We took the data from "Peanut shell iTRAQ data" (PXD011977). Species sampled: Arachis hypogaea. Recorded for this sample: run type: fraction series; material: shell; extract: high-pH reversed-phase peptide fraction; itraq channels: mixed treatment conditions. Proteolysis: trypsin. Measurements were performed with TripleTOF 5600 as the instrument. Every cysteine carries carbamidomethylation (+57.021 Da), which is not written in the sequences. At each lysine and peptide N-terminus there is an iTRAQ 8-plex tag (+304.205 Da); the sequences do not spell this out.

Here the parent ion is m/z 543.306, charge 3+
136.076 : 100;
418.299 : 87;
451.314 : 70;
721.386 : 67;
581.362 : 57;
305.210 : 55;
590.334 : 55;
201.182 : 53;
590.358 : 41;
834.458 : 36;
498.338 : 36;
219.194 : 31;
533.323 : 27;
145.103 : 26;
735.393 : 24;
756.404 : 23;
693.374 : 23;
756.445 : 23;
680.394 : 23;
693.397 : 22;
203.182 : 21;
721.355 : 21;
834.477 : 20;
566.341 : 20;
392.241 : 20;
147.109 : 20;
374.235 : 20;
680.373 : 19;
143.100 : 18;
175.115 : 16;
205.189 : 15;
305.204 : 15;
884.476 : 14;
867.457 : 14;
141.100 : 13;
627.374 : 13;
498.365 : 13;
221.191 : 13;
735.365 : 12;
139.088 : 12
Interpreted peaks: 498.338 is y4, 627.374 is y5, 884.476 is y7, 418.299 is b1, 581.362 is b2, 867.457 is y7-NH3, 136.076 is imm Y, 305.210 is tag ion
Hits: {"LYYQEEPLLR": "98%"}
Matched intensity: 31% | Observed mass: 1626.896 Da